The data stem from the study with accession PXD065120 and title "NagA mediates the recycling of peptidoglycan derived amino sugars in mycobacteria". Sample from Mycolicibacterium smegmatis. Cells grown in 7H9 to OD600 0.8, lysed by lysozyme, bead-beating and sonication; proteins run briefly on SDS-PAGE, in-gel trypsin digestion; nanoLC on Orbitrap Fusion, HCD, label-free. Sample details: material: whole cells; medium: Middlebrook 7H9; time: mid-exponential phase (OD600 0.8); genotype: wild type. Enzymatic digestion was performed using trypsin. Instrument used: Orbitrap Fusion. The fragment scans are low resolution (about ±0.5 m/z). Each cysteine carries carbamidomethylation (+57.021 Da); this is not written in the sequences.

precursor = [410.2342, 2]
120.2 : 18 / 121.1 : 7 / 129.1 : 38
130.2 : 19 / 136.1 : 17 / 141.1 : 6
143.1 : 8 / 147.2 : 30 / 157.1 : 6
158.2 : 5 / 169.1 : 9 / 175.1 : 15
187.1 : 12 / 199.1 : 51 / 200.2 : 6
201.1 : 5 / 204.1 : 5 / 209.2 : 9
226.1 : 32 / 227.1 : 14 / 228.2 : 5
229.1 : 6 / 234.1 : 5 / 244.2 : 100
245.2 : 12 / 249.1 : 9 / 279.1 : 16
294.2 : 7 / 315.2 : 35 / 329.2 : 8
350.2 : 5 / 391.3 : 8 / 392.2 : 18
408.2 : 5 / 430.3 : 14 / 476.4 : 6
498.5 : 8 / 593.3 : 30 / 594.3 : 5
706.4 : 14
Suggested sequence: LLYDAPK 99%
Modifications: none | Theoretical neutral mass: 818.4538 Da | Error: +0.1 ppm | Intensity explained: 60% | Backbone bonds with an ion: 6 of 6 | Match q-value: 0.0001 | Source protein: Methylmalonyl CoA epimerase (MSMEI_4794, I7G6C1) | Residues the ladder does not order: none
Peak labels: 147.2 (y1), 244.2 (y2), 315.2 (y3), 430.3 (y4), 593.3 (y5), 706.4 (y6), 129.1 (y1-H2O), 226.1 (y2-H2O), 209.2 (b2-H2O), 199.1 (a2), 136.1 (immonium Y), 594.3 (y5+i)